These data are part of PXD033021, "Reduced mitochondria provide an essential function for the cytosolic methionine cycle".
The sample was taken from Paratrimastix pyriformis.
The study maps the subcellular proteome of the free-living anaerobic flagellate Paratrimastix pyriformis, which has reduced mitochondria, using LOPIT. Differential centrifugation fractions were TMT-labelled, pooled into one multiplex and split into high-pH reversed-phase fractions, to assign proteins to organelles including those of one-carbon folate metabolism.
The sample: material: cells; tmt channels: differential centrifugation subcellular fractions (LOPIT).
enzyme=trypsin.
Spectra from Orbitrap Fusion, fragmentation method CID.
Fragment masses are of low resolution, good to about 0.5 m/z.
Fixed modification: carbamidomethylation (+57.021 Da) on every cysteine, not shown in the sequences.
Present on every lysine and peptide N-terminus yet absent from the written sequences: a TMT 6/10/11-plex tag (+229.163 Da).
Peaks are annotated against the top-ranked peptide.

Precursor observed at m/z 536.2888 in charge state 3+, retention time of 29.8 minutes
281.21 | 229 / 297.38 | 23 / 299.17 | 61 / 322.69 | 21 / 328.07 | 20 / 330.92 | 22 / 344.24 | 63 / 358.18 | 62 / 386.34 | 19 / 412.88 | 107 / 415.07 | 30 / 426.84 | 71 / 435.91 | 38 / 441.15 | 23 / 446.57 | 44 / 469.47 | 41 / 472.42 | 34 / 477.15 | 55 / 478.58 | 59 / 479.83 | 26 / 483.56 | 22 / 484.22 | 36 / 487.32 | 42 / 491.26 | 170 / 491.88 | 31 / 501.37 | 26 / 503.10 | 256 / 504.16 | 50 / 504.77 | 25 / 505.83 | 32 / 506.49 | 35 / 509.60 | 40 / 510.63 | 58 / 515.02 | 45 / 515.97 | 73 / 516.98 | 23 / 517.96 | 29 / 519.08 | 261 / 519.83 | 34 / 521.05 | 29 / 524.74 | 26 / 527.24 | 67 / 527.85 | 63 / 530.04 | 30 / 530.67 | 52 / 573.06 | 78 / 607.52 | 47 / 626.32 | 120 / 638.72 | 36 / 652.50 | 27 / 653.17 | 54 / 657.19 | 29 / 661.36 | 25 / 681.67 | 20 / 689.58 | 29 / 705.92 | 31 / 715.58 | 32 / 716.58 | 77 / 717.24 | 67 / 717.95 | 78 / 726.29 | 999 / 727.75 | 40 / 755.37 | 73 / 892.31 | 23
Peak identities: 626.32 is y4, 755.37 is y5, 892.31 is y6, 715.58 is b3, 491.26 is b5(2+)
Sequence: KGAHEYCQR
Conf.: firm
Modified residues: only the fixed ones; Molecular formula: C63[13C]8H113N19[15N]2O19S; Precursor error: -0.4 ppm; Intensity explained: 9%; Backbone bonds with an ion: 3 of 8; From protein: Pre-mRNA-splicing factor ATP-dependent RNA helicase prp16 (PAPYR_6608, A0ABQ8UET9); Protein positions: 609-617; Taxon: Paratrimastix pyriformis; Precursor neutral mass: 1605.845 Da; Order not shown by the fragments: K1-A3, Y6-R9